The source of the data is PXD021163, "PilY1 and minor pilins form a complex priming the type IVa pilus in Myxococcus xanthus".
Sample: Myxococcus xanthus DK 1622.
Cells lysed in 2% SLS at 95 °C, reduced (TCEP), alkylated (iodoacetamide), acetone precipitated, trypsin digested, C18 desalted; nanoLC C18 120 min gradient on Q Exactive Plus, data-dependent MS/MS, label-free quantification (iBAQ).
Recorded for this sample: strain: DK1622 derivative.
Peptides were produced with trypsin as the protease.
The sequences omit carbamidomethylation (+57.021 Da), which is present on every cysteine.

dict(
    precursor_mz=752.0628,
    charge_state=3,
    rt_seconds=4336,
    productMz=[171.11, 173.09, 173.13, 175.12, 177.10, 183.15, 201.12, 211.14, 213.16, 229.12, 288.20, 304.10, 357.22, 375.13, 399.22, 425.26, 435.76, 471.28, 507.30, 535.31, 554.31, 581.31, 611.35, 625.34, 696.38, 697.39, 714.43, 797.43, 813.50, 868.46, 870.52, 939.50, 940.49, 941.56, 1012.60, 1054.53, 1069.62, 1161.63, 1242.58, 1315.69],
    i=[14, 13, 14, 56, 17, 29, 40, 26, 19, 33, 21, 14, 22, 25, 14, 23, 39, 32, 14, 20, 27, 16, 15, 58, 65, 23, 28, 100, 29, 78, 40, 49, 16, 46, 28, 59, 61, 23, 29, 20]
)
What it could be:
  SLRPLFVGAAGMDAATAAEHIR [confident, 99%]
Molecular formula: C98H160N30O29S
Calculated monoisotopic mass: 2253.1688 Da
Precursor neutral mass: 2253.167 Da
Order taken from the database: S1-L2, P4-F6
Fragment matches: 173.09 is int AT, 173.13 is a2, 175.12 is y1, 183.15 is int PL-CO, 201.12 is b2, 211.14 is int PL, 288.20 is y2, 304.10 is int GMD, 357.22 is b3, 375.13 is int AGMD, 399.22 is y7²⁺, 425.26 is y3, 435.76 is b8²⁺, 471.28 is b9²⁺, 535.31 is b11²⁺, 554.31 is y4, 625.34 is y5, 696.38 is y6, 714.43 is b6, 797.43 is y7, 813.50 is b7, 868.46 is y8, 870.52 is b8, 939.50 is y9, 941.56 is b9, 1012.60 is b10, 1054.53 is y10, 1069.62 is b11, 1242.58 is y12, 1315.69 is b13